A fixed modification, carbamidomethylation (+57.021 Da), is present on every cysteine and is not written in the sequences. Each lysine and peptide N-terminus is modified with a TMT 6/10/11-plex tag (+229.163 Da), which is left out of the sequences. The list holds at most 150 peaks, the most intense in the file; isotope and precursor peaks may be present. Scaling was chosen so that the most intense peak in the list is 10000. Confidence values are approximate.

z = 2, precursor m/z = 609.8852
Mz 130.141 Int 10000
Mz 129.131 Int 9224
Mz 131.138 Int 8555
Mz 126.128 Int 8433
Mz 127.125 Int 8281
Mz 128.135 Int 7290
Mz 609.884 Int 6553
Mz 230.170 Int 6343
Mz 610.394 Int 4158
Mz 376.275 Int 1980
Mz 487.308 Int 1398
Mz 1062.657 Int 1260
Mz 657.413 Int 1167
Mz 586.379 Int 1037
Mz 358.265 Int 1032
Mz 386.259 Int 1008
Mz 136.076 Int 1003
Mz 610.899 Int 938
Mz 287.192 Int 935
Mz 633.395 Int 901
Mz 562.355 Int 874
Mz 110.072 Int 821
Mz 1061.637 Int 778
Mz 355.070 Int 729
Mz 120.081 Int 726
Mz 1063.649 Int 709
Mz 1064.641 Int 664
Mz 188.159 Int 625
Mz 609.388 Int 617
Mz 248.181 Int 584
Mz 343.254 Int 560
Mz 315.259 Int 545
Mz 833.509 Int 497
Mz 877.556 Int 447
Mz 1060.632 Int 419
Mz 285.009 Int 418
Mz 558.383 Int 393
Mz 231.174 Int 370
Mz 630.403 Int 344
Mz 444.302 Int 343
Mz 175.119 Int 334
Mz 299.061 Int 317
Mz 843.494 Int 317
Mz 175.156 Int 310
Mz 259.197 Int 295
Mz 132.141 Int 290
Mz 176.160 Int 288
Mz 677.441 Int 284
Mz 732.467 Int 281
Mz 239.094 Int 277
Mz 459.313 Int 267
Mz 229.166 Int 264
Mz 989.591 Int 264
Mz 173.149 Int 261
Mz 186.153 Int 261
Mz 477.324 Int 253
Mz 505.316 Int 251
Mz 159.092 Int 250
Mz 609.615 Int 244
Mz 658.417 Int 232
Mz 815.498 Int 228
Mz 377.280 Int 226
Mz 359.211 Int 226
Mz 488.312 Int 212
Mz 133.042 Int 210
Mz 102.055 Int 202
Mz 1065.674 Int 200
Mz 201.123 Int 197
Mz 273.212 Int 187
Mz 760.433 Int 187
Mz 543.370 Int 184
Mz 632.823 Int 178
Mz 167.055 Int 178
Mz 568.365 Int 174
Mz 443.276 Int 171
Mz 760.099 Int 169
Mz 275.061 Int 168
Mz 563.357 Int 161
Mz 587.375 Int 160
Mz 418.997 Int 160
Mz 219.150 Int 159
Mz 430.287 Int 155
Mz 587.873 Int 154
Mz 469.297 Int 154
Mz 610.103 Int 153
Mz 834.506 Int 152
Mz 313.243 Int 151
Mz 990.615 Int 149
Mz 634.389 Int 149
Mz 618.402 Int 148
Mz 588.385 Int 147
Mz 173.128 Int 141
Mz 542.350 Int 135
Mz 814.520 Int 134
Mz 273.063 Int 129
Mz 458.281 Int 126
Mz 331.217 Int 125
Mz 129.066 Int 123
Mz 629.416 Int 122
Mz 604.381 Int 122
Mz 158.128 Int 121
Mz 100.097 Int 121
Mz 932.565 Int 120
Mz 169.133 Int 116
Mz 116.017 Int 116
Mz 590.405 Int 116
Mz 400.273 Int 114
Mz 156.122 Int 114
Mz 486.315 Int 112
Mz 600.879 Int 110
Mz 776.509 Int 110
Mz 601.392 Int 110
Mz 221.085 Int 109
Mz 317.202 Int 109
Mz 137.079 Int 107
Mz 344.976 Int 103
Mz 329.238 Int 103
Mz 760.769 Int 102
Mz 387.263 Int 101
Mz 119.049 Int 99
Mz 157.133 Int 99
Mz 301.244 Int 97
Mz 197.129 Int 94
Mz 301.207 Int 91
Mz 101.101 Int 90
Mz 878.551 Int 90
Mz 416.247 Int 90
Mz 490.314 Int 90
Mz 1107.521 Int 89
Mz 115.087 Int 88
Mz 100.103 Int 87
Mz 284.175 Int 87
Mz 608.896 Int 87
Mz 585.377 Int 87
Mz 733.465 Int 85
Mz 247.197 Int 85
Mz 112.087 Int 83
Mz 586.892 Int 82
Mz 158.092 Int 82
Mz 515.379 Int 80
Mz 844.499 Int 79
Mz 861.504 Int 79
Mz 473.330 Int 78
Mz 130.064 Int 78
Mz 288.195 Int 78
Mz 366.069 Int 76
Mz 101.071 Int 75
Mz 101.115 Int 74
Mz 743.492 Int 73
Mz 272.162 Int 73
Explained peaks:
tag reporter: 126.128
tag reporter: 127.125
tag reporter: 128.135
tag reporter: 129.131
tag reporter: 130.141
tag reporter: 131.138
tag reporter 13C: 132.141
imm W: 159.092
intact tag: 230.170
intact tag 13C: 231.174
a1: 259.197
internal TVA: 272.162
b1: 287.192
b1 13C: 288.195
a2: 358.265
y1: 376.275
y1 13C: 377.280
b2: 386.259
b2 13C: 387.263
y6-NH3++: 458.281
a3: 459.313
b3-H2O: 469.297
b3: 487.308
b3 13C: 488.312
a4: 558.383
y2: 562.355
y2 13C: 563.357
b4-H2O: 568.365
b4: 586.379
parent-H2O++: 600.879
parent++: 609.884
a5: 629.416
y3: 633.395
b5: 657.413
b5 13C: 658.417
y4: 732.467
y4 13C: 733.465
y5-H2O: 815.498
y5: 833.509
y5 13C: 834.506
b6: 843.494
b6 13C: 844.499
Peptide matches:
- GVTVAWK (firm, 99%)
Elemental formula: C52[13C]8H97N11[15N]2O13 | Theoretical neutral mass: 1217.7538 Da | Precursor mass error: +1.7 ppm | Intensity explained: 73% | Backbone bonds with an ion: 6 of 6 | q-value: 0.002 | Order not shown by the fragments: none

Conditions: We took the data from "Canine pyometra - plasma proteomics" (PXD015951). Source organism: Canis lupus familiaris. The sample: material: blood plasma. Protein cleavage by trypsin. Analysis was carried out on Q Exactive Plus.